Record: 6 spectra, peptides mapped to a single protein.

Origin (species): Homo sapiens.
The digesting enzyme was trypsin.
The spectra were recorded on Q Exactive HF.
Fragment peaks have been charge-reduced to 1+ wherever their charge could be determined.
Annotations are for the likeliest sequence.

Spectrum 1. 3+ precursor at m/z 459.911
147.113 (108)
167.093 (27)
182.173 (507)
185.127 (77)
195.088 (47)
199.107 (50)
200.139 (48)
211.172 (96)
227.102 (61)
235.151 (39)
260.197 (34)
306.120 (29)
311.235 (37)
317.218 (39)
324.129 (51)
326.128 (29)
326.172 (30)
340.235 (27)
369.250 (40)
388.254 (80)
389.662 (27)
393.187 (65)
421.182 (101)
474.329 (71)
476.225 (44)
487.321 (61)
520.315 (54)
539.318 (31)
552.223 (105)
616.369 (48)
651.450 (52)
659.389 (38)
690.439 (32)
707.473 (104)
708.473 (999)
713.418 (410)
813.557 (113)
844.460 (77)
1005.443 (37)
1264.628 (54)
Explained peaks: 147.11 (y1+ +K) | 260.20 (y2+ +L) | 317.22 (y3+ +G) | 388.25 (y4+ +A) | 487.32 (y5+ +V) | 616.37 (y6+ +E) | 713.42 (y7+ +P) | 844.46 (y8+ +M) | 1264.63 (y12+) | 306.12 (internal EGH-H2O) | 324.13 (internal EGH) | 326.13 (internal GHM) | 326.17 (internal PEV) | 421.18 (internal PEGH) | 552.22 (internal PEGHM)
Sequence: LPEGHMPEVAGLK
Confidence: 0.99

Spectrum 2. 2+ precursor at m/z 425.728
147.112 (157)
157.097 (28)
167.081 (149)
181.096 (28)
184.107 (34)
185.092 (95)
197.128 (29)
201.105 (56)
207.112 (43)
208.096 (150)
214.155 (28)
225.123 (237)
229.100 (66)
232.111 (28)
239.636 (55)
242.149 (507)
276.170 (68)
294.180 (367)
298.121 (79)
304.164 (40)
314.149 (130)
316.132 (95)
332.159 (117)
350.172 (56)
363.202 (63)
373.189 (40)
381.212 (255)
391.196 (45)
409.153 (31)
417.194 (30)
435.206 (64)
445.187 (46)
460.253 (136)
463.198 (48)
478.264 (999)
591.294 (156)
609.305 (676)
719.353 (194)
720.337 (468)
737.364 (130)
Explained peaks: 147.11 (y1+ +K) | 294.18 (y2+ +F) | 381.21 (y3+ +S) | 478.26 (y4+ +P) | 239.64 (y4++) | 609.31 (y5+ +M) | 737.36 (y6+ +Q) | 242.15 (b2+ +LQ) | 373.19 (b3+ +M) | 276.17 (y2-H2O+) | 363.20 (y3-H2O+) | 460.25 (y4-H2O+) | 591.29 (y5-H2O+) | 719.35 (y6-H2O+) | 720.34 (y6-NH3+) | 225.12 (b2-NH3+) | 214.16 (a2+) | 157.10 (internal PS-CO) | 167.08 (internal PS-H2O) | 185.09 (internal PS) | 201.11 (internal MP-CO) | 229.10 (internal MP) | 298.12 (internal MPS-H2O) | 314.15 (internal PSF-H2O) | 316.13 (internal MPS) | 332.16 (internal PSF) | 463.20 (internal MPSF)
Sequence: LQMPSFK
Confidence: 0.99

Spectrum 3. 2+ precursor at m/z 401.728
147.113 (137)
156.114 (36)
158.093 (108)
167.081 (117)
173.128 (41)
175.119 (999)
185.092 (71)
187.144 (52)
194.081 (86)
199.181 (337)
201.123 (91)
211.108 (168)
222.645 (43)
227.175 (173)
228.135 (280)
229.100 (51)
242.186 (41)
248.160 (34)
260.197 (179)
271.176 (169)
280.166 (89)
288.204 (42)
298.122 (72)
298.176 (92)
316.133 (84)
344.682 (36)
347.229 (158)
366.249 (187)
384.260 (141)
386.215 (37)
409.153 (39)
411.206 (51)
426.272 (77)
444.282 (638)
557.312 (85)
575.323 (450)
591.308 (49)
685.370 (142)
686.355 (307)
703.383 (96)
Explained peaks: 147.11 (y1+ +K) | 260.20 (y2+ +L) | 347.23 (y3+ +S) | 444.28 (y4+ +P) | 222.65 (y4++) | 575.32 (y5+ +M) | 703.38 (y6+ +Q) | 228.14 (b2+ +VQ) | 242.19 (y2-H2O+) | 426.27 (y4-H2O+) | 557.31 (y5-H2O+) | 685.37 (y6-H2O+) | 686.36 (y6-NH3+) | 211.11 (b2-NH3+) | 167.08 (internal PS-H2O) | 173.13 (internal SL-CO) | 185.09 (internal PS) | 201.12 (internal SL) | 229.10 (internal MP) | 280.17 (internal PSL-H2O) | 298.12 (internal MPS-H2O) | 298.18 (internal PSL) | 316.13 (internal MPS)
Sequence: VQMPSLK
Confidence: 0.99

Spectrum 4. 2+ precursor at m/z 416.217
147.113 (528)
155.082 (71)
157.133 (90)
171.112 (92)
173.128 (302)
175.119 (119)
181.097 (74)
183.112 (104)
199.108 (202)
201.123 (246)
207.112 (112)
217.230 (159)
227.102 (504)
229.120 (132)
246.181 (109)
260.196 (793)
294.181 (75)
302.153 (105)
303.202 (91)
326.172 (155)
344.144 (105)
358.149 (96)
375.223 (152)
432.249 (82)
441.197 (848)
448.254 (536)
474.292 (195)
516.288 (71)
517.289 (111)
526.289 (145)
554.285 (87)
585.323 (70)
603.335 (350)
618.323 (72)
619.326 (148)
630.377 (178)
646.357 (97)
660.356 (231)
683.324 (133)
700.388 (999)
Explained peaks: 147.11 (y1+ +K) | 260.20 (y2+ +L) | 375.22 (y3+ +D) | 474.29 (y4+ +V) | 603.34 (y5+ +E) | 700.39 (y6+ +P) | 585.32 (y5-H2O+) | 326.17 (internal PEV) | 344.14 (internal EVD) | 441.20 (internal PEVD) | 554.29 (internal PEVDL)
Sequence: MPEVDLK
Confidence: 0.99

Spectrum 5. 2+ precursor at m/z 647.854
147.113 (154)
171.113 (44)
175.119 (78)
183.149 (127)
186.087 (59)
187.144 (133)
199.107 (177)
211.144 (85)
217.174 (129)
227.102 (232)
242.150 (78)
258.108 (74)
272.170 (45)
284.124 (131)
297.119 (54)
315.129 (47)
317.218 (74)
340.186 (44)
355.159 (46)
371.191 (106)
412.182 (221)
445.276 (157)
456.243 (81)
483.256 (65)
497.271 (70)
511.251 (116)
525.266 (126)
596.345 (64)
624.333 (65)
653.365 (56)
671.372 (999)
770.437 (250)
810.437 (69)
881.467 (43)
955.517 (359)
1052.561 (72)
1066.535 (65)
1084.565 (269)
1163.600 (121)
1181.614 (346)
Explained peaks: 147.11 (y1+ +K) | 317.22 (y3+ +GL) | 445.28 (y5+ +GA) | 671.37 (y7+ +PE) | 770.44 (y8+ +V) | 955.52 (y10+ +GQ) | 1084.57 (y11+ +E) | 1181.61 (y12+ +P) | 211.14 (b2+ +LP) | 340.19 (b3+ +E) | 525.27 (b5+ +GQ) | 624.33 (b6+ +V) | 653.37 (y7-H2O+) | 881.47 (y9-NH3+) | 1163.60 (y12-H2O+) | 183.15 (a2+) | 497.27 (a5+) | 171.11 (internal GL) | 186.09 (internal GQ) | 199.11 (internal PE-CO) | 227.10 (internal PE) | 242.15 (internal AGL) | 258.11 (internal EGA) | 284.12 (internal PEG) | 297.12 (internal EGQ-H2O) | 315.13 (internal EGQ) | 355.16 (internal PEGA) | 412.18 (internal PEGQ) | 511.25 (internal PEGQV)
Sequence: LPEGQVPEGAGLK
Confidence: 0.99

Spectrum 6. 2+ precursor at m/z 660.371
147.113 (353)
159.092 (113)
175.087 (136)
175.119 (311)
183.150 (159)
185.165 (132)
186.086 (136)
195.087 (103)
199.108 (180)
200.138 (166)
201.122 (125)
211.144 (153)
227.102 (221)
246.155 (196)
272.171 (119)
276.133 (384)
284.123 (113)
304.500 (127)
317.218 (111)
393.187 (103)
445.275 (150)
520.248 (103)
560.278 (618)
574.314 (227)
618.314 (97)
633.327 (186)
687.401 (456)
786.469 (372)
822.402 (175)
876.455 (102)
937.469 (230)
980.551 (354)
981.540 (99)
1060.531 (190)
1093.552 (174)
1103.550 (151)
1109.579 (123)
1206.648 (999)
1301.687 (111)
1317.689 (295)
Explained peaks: 147.11 (y1+ +K) | 317.22 (y3+ +GL) | 445.28 (y5+ +GA) | 574.31 (y6+ +E) | 687.40 (y7+ +L) | 786.47 (y8+ +V) | 980.55 (y10+ +GH) | 1109.58 (y11+ +E) | 1206.65 (y12+ +P) | 211.14 (b2+ +LP) | 633.33 (b6+) | 1060.53 (b11+) | 183.15 (a2+) | 186.09 (internal GAG) | 195.09 (internal GH) | 199.11 (internal PE-CO) | 227.10 (internal PE) | 284.12 (internal PEG) | 520.25 (internal PEGHV)
Sequence: LPEGHVLEGAGLK
Confidence: 0.99

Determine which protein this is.
Protein AHNAK2 (AHNAK2, Q8IVF2).